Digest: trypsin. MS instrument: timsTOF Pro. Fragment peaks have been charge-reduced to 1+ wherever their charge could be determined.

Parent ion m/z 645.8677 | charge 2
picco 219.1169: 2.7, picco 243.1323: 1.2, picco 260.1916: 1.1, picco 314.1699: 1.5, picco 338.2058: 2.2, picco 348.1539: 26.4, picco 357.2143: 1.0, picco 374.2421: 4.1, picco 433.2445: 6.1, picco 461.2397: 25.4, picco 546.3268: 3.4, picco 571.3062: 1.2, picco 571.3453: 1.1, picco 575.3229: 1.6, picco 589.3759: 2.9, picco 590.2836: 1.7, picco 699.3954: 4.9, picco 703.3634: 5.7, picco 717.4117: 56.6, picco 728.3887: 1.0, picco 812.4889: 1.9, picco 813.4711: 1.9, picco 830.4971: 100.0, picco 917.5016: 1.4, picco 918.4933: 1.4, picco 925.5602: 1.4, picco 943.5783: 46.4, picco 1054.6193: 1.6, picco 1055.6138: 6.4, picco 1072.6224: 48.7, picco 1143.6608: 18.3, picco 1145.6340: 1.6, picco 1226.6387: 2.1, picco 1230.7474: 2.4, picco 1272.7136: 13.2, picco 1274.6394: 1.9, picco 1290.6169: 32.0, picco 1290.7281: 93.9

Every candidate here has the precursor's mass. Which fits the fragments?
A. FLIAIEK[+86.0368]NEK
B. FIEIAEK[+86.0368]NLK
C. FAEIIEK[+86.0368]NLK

Answer C: FAEIIEK[+86.0368]NLK. Matched b and y ion counts: 3 for A, 5 for B and 11 for C.

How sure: 0.90
Assigned peaks:
| m/z | ion |
|---|---|
| 374.24 | y3 |
| 717.41 | y5 |
| 830.50 | y6 |
| 943.58 | y7 |
| 1072.62 | y8 |
| 1143.66 | y9 |
| 219.12 | b2 |
| 348.15 | b3 |
| 461.24 | b4 |
| 703.36 | b6 |
| 917.50 | b7 |
| 357.21 | y3-17 |
| 571.35 | y4-17 |
| 699.40 | y5-18 |
| 812.49 | y6-18 |
| 813.47 | y6-17 |
| 925.56 | y7-18 |
| 1054.62 | y8-18 |
| 1055.61 | y8-17 |
| 433.24 | a4 |
| 1290.73 | parent |
| 243.13 | internal-EI |
| 314.17 | internal-AEI |
| 571.31 | internal-IEK[+86.0368]N |